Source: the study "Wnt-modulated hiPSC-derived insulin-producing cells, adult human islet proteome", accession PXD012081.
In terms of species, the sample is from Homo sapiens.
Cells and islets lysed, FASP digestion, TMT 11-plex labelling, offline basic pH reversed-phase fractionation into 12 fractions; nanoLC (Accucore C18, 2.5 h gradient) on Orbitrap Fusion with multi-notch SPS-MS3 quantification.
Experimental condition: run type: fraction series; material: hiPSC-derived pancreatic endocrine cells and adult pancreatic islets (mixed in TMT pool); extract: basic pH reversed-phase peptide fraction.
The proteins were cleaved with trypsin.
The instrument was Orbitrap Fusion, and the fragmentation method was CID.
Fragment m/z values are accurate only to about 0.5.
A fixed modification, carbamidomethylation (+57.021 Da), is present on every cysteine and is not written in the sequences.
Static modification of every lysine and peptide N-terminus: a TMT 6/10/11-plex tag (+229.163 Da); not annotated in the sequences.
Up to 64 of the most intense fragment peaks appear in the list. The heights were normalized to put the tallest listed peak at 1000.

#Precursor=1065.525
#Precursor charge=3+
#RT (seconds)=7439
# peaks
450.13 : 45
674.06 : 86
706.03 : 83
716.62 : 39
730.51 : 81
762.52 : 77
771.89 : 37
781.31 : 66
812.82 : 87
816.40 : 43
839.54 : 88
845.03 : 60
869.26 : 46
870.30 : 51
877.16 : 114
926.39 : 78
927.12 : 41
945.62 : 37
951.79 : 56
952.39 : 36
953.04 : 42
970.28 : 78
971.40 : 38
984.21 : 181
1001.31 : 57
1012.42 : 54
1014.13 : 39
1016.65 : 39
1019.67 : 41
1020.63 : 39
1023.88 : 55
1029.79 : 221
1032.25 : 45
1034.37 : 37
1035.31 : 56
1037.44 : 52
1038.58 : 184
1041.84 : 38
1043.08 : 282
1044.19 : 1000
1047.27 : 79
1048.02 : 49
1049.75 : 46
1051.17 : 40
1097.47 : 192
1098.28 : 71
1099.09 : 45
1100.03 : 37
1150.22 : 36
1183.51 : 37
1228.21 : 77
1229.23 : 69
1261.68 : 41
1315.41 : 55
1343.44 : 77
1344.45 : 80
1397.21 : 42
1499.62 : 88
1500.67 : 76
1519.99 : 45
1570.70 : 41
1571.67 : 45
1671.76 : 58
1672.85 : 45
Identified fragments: 869.26 -> y8, 970.28 -> y9 +T, 1343.44 -> y12 +DEE, 1499.62 -> y14 +GV, 1570.70 -> y15 +A, 1671.76 -> y16 +T, 706.03 -> b8++, 812.82 -> b10++ +IT, 877.16 -> b12++ +AG, 926.39 -> b13++ +V, 984.21 -> b14++ +D, 952.39 -> y9-H2O, 1043.08 -> y20-H2O++, 839.54 -> b11-H2O++, 971.40 -> y9 iso1, 1500.67 -> y14 iso1, 1571.67 -> y15 iso1, 1672.85 -> y16 iso1
Possible peptides:
#1 NM[Oxidation]KDEGFNITAGVDEETGFVYGGNR | 99%
Modifications: oxidation on M2
Elemental formula: C132[13C]8H214N34[15N]2O47S
Calculated monoisotopic mass: 3193.5392 Da
Share of listed intensity explained: 29%
Bonds covered: 9 of 24
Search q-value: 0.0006
Protein match: Glycogen debranching enzyme (AGL, P35573)
Residues: 1229-1253